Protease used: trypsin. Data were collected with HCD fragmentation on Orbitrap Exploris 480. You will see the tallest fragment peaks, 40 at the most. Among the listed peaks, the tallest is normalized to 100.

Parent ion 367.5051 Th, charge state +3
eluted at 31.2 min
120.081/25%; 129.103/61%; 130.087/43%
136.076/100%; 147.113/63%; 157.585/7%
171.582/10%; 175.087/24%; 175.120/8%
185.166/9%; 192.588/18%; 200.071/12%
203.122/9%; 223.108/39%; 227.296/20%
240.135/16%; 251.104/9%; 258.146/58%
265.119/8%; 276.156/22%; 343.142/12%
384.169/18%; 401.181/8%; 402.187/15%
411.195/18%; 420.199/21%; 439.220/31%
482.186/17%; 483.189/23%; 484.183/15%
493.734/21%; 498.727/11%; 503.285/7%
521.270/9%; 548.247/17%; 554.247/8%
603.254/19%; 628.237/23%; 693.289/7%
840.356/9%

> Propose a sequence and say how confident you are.
NFREDYEK [99%]

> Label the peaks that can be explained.
m/z 120.08: imm. F
m/z 129.10: y1-H2O
m/z 130.09: y1-NH3
m/z 136.08: imm. Y
m/z 147.11: y1
m/z 258.15: y2-H2O
m/z 276.16: y2
m/z 401.18: RED internal
m/z 411.20: y6-H2O++
m/z 420.20: y6++
m/z 439.22: y3
m/z 493.73: y7++
m/z 548.25: FRED internal
m/z 554.25: y4